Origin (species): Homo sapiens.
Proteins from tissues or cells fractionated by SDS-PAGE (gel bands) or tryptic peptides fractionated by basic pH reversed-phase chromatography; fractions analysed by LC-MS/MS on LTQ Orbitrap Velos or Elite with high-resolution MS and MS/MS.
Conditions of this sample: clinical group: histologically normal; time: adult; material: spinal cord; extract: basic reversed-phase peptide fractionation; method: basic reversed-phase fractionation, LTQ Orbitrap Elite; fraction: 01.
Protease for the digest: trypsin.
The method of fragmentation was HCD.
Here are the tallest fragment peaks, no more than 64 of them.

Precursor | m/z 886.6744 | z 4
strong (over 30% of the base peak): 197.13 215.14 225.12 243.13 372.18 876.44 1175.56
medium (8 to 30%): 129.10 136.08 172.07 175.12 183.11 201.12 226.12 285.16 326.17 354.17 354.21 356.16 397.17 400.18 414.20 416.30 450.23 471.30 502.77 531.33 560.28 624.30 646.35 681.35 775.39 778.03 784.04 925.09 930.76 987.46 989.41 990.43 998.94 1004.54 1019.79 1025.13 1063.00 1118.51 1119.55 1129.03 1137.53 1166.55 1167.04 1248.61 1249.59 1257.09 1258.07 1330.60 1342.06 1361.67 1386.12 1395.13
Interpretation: ELEVNGIEFYPQKEFDEDLEDKTEN[Deamidated]DKIR [confident]
Mods: deamidation on N25; Monoisotopic mass: 3542.6577 Da; Bond coverage: 19 of 28; Source protein: Neuronal-specific septin-3 (SEPTIN3, Q9UH03); Position in protein: 227-255; Stretches of unproven order: E1-L2, N5-I7, P11-Q12, E14-D18, K27-I28
Annotated peaks:
175.12	y1
416.30	y3
531.33	y4
646.35	y5
775.39	y6
876.44	y7
1004.54	y8
502.77	y8 2+
1119.55	y9
560.28	y9 2+
1248.61	y10
1361.67	y11
681.35	y11 2+
998.94	y16 2+
1063.00	y17 2+
1175.56	y19 2+
784.04	y19 3+
1257.09	y20 2+
1330.60	y21 2+
1395.13	y22 2+
1025.13	y25 3+
243.13	b2
372.18	b3
990.43	y16-NH3 2+
1118.51	y18-NH3 2+
1166.55	y19-H2O 2+
1167.04	y19-NH3 2+
1386.12	y22-H2O 2+
225.12	b2-H2O
354.17	b3-H2O
624.30	b6-H2O
215.14	a2
172.07	internal NG
226.12	internal PQ
285.16	internal NGI
354.21	internal PQK
400.18	internal EVNG
414.20	internal NGIE
136.08	Imm-Y